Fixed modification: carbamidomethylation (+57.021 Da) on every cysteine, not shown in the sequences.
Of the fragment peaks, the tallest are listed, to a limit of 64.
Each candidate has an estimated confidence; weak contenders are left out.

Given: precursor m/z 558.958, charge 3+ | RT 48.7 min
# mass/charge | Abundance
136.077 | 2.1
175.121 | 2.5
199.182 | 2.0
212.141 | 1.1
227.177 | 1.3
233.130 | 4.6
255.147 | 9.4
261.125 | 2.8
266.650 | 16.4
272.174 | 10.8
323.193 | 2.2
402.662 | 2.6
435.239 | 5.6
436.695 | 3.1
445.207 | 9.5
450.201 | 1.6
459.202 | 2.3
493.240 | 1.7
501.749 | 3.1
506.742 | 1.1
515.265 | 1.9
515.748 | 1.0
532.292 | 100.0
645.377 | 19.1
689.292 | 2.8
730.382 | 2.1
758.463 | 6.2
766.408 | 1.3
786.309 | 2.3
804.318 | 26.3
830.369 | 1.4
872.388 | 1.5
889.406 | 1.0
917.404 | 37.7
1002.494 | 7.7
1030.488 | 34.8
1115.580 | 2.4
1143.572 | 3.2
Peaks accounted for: 175.121 y1 +R, 272.174 y2 +P, 435.239 y3 +Y, 532.292 y4 +P, 266.650 y4++, 645.377 y5 +L, 323.193 y5++, 758.463 y6 +L, 730.382 y12++, 689.292 b7, 804.318 b8 +D, 402.662 b8++, 917.404 b9 +L, 459.202 b9++, 1030.488 b10 +L, 515.748 b10++, 1143.572 b11 +L, 255.147 y2-NH3, 515.265 y4-NH3, 786.309 b8-H2O, 450.201 b9-H2O++, 506.742 b10-H2O++, 889.406 a9, 1002.494 a10, 1115.580 a11, 199.182 int(LL-CO), 227.177 int(LL), 233.130 int(PY-CO), 261.125 int(PY), 136.077 imm(Y)
Proposed peptides: {"SGASRDDDLLLPYPR": 0.99}
Modifications: none | Chemical formula: C72H115N21O25 | Matched intensity: 93% | Protein match: N-acetylglucosamine-1-phosphodiester alpha-N-acetylglucosaminidase (NAGPA, Q9UK23) | Organism: Homo sapiens | Precursor neutral mass: 1673.852 Da | Order taken from the database: S1-A3, S4-D7

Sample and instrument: Origin (species): Homo sapiens. Fragmentation type: HCD.